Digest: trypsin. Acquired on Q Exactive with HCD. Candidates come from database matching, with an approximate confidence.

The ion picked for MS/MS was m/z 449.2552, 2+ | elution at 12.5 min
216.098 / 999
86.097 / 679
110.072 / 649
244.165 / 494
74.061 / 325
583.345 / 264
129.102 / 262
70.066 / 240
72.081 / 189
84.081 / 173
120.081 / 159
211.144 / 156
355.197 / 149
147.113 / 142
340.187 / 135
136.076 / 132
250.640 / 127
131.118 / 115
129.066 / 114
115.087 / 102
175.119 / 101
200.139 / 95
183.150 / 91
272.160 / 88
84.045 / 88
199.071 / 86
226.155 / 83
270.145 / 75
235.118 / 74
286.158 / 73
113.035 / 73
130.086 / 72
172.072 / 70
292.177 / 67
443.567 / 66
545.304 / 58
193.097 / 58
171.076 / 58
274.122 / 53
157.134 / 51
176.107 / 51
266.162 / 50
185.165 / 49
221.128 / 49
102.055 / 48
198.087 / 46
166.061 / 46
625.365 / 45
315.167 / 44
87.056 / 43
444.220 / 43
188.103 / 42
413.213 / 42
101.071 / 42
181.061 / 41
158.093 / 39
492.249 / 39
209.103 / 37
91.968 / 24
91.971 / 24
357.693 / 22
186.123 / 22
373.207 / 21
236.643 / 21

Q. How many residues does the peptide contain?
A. Residue count: 8.

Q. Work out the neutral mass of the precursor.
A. Taking the proton mass 1.00728 off the m/z and then multiplying by 2 gives 896.496 Da.

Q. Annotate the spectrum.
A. 216.098: b(2), 86.097: Imm-L/I, 244.165: y(2), 74.061: a(1), 583.345: y(5), 129.102: y(1)-H2O, 70.066: Imm-P, 72.081: Imm-V, 84.081: Imm-K-NH3, 211.144: int PI, 355.197: y(3)-H2O, 147.113: y(1), 340.187: int PIE, 183.150: int PI-CO, 84.045: Imm-E-H2O, 199.071: b(2)-NH3, 226.155: y(2)-H2O, 130.086: y(1)-NH3, 292.177: y(5) 2+, 102.055: Imm-E, 198.087: b(2)-H2O, 315.167: b(3), 87.056: Imm-N, 188.103: a(2), 373.207: y(3)

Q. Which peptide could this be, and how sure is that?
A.
1) TNVPIEPK (0.99)

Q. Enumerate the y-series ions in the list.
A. y1, y2, y3 and y5.

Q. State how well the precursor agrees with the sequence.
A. Calculated m/z 449.2556 implies an error of -1.0 ppm.

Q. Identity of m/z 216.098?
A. m/z: 216.098 | Ion: b(2) | Description: the first 2 residues (TN), charge 1+

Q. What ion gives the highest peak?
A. m/z 216.098 corresponds to b(2), i.e. the first 2 residues (TN), charge 1+.